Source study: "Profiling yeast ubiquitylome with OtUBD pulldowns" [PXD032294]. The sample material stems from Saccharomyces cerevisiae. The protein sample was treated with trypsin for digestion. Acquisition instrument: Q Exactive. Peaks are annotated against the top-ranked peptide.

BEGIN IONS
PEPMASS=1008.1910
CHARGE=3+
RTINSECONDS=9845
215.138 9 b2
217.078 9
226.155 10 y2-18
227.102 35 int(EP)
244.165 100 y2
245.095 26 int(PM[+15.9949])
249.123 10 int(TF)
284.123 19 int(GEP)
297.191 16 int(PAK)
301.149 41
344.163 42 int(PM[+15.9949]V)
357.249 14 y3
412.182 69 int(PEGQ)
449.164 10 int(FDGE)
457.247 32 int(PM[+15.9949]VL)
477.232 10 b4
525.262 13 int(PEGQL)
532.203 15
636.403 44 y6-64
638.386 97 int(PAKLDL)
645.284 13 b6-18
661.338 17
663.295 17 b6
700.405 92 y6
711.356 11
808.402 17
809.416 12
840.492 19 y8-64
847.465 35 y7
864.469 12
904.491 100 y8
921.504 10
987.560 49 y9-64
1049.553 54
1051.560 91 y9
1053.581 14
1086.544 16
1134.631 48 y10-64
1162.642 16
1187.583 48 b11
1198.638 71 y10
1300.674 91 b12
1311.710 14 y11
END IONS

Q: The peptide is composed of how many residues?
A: Its length is 27 residues.

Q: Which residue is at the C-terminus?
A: K (lysine).

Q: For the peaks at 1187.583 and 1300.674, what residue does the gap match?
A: The observed gap, 113.091, agrees with the residue mass of leucine or isoleucine (L/I), 113.084.

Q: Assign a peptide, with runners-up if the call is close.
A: ITFDGEPAKLDLPEGQLFFGFPM[+15.9949]VLPK [very strong, 99%]

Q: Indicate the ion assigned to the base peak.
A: m/z 244.165 represents y2, namely the last 2 residues (PK), charge 1+.

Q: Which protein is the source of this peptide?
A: Ubiquitin fusion degradation protein 1 (UFD1, P53044), residues 283 to 309.